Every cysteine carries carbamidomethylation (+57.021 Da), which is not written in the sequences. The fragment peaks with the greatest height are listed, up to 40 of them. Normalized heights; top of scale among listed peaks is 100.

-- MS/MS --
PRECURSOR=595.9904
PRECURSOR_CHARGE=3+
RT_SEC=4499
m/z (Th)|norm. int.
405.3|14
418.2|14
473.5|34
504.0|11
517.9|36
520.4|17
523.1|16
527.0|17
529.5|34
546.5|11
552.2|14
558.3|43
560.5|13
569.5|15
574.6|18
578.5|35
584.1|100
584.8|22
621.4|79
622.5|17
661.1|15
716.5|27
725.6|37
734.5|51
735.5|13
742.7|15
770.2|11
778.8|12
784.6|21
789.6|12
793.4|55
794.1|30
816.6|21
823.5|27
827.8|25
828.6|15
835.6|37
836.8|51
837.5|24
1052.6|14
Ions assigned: {"y3 +LHK[+8.0142]": 405.3, "y4 +D": 520.4, "y5 +T": 621.4, "y6 +L": 734.5, "y7 +T": 835.6, "y7^2": 418.2, "y11^2": 661.1, "y12^2 +E": 725.6, "y13^2 +K[+8.0142]": 793.4, "y13^3": 529.5, "y14^2 +S": 836.8, "y14^3": 558.3, "b7": 823.5, "b9 +QT": 1052.6, "b9^2": 527.0, "b14^2": 816.6, "y13-18^2": 784.6, "b9-18^2": 517.9, "y12-18^2 or y6-18": 716.5, "y5 isotope": 622.5, "y6 isotope": 735.5}
Shortlist:
  ISK[+8.0142]EELDQTLTDLHK[+8.0142]	almost certain, 99%
Formula: C64[13C]12H128N16[15N]4O28; Calculated mass: 1784.9491 Da; Mass error: +0.2 ppm; Bonds covered: 11 of 14; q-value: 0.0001; Protein match: 5-methyltetrahydropteroyltriglutamate--homocysteine methyltransferase (metE, A6QE38); Precursor neutral mass: 1784.949 Da

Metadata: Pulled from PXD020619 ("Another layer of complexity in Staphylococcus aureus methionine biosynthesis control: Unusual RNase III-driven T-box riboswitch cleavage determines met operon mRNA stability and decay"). Taxon: Staphylococcus aureus subsp. aureus str. Newman. Enzyme used for proteolysis: trypsin. Tandem mass spectra were obtained by CID. MS2 resolution: low (0.5 m/z tolerance).